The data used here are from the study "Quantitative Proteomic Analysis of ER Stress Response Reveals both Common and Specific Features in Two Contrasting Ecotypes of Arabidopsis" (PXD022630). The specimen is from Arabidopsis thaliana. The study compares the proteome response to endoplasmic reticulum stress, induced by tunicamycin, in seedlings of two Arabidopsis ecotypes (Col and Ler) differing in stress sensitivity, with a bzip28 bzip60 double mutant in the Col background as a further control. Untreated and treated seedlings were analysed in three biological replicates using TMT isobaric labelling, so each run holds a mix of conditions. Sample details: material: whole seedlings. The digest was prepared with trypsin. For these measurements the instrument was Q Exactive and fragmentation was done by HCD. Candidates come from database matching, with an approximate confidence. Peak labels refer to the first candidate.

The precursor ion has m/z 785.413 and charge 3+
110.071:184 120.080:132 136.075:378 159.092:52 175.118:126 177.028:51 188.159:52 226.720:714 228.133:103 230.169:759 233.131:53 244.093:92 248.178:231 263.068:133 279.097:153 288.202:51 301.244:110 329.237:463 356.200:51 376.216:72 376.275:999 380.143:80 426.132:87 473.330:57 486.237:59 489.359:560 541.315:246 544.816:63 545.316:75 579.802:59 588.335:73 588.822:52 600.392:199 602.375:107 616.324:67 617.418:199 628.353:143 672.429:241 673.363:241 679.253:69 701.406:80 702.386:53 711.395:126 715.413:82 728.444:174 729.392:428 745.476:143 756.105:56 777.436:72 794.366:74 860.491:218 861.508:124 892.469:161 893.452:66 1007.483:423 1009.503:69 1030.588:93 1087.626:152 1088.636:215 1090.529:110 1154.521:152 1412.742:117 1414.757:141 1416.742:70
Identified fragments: 136.075 imm Y, 228.133 internal-IGG, 230.169 tag ion, 244.093 internal-DQ, 263.068 internal-DM(+15.99), 279.097 internal-YD, 301.244 a1, 329.237 b1, 376.275 y1, 380.143 internal-TYD, 426.132 internal-YDM(+15.99), 489.359 y2, 541.315 b3, 600.392 y3-NH3, 617.418 y3, 628.353 b4, 679.253 internal-PDSTYD, 701.406 a5, 711.395 b5-H2O, 728.444 y4-NH3, 729.392 b5, 745.476 y4, 860.491 y5, 861.508 y5 isotope, 892.469 b6, 1007.483 b7, 1087.626 y8, 1090.529 b8-CH4SO, 1154.521 b8
Putative peptide: (+229.16)-VPDSTYDM(+15.99)IGGLDQQIK(+229.16) - 0.99
Calculated mass: 2353.2241 Da | Stretches of unproven order: P2-D3, G10-L12